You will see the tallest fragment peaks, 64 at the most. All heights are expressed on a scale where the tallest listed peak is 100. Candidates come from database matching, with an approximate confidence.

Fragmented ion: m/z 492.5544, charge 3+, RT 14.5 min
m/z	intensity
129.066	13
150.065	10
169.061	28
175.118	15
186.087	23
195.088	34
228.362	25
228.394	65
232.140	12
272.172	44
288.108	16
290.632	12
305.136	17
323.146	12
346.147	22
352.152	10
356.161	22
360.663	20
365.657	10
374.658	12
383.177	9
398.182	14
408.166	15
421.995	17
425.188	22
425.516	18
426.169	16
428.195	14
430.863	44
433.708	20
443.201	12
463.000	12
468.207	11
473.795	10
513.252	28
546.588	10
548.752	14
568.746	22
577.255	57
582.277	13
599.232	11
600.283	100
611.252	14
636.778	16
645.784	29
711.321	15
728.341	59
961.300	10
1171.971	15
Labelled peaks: y1 175.12 | y2 232.14 | y5 513.25 | y6 600.28 | y7 728.34 | y11++ 548.75 | y12++ 577.26 | y13++ 645.78 | y13+++ 430.86 | b2 186.09 | b3 323.15 | b7 611.25 | b8++ 374.66 | y6-H2O 582.28 | y7-NH3 711.32 | y7-NH3++ 356.16 | y9-NH3++ 468.21 | y12-NH3++ 568.75 | y13-H2O++ 636.78 | b2-NH3 169.06 | b3-H2O 305.14 | b8-H2O++ 365.66 | int. HG 195.09
Proposed peptide: GQHGSGSHQSSGHGR
P(correct): 99%
PTMs: none | Precursor mass error: +0.3 ppm | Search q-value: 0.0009 | Protein's organism: Homo sapiens | Observed mass: 1474.641 Da | Cleavage: one end was not made by the enzyme | Order not fixed by the main ion series: G1-Q2, S5-S7, S11-H13

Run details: Species listed for the study: Homo sapiens and Mus musculus. Lysates of differentiated neurons immunoprecipitated with antibody-coupled magnetic beads (ORF1p or IgG), on-bead trypsin/LysC digestion, C18 StageTip cleanup; nanoLC C18 50 cm, Orbitrap Exploris 480, DDA (LUHMES) or DIA (MN9D). The sample: material: differentiated dopaminergic neurons. Enzyme used for proteolysis: trypsin. Spectra were acquired by HCD fragmentation; the instrument was Orbitrap Exploris 480.